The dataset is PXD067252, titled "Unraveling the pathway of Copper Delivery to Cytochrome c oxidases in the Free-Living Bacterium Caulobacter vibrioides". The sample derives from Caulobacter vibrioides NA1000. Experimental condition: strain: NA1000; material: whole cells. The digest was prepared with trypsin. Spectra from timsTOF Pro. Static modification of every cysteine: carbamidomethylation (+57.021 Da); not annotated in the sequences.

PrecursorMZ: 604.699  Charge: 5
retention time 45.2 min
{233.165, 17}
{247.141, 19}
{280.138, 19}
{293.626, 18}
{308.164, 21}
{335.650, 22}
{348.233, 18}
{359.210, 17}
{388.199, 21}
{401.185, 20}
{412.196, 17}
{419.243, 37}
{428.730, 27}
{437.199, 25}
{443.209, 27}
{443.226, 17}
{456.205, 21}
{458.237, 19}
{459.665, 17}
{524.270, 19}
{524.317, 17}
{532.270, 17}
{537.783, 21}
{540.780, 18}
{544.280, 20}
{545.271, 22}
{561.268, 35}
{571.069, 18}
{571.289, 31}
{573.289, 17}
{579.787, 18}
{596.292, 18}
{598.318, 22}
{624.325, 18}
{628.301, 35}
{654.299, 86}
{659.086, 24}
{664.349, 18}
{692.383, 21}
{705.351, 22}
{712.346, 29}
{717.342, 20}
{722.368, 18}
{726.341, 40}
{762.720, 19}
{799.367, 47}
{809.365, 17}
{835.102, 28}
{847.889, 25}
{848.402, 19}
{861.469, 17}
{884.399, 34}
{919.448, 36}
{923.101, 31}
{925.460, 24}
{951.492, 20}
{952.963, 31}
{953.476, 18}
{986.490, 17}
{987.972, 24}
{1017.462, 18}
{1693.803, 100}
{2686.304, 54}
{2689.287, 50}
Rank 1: VFSGEAFAVHAPLPFAAHLGDEGAANHMR, probability 0.90
Mods: none
Elemental formula: C136H199N39O38S
Intensity explained: 26%
Bond coverage: 9 of 28
Source protein: N-succinylarginine dihydrolase 1 (astB1, Q9AAL4)
Protein positions: 151-179
Protein's organism: Caulobacter vibrioides
Order not shown by the fragments: V1-F2, G4-H10, A11-L13, P14-A17, L19-D21, E22-A24, A25-N26, H27-R29
Peak annotations:
{233.165, 17} "?"
{247.141, 19} "b2"
{280.138, 19} "?"
{293.626, 18} "?"
{308.164, 21} "?"
{335.650, 22} "?"
{348.233, 18} "?"
{359.210, 17} "?"
{388.199, 21} "?"
{401.185, 20} "?"
{412.196, 17} "?"
{419.243, 37} "internal-HAPL"
{428.730, 27} "?"
{437.199, 25} "?"
{443.209, 27} "y8++"
{443.226, 17} "y3"
{456.205, 21} "?"
{458.237, 19} "?"
{459.665, 17} "?"
{524.270, 19} "?"
{524.317, 17} "?"
{532.270, 17} "?"
{537.783, 21} "?"
{540.780, 18} "?"
{544.280, 20} "?"
{545.271, 22} "?"
{561.268, 35} "?"
{571.069, 18} "?"
{571.289, 31} "?"
{573.289, 17} "?"
{579.787, 18} "?"
{596.292, 18} "?"
{598.318, 22} "?"
{624.325, 18} "?"
{628.301, 35} "y5"
{654.299, 86} "y12++"
{659.086, 24} "?"
{664.349, 18} "?"
{692.383, 21} "?"
{705.351, 22} "?"
{712.346, 29} "?"
{717.342, 20} "?"
{722.368, 18} "?"
{726.341, 40} "?"
{762.720, 19} "?"
{799.367, 47} "?"
{809.365, 17} "?"
{835.102, 28} "?"
{847.889, 25} "?"
{848.402, 19} "?"
{861.469, 17} "?"
{884.399, 34} "?"
{919.448, 36} "?"
{923.101, 31} "?"
{925.460, 24} "b18++"
{951.492, 20} "?"
{952.963, 31} "?"
{953.476, 18} "?"
{986.490, 17} "?"
{987.972, 24} "y19++"
{1017.462, 18} "?"
{1693.803, 100} "y16"
{2686.304, 54} "y26"
{2689.287, 50} "?"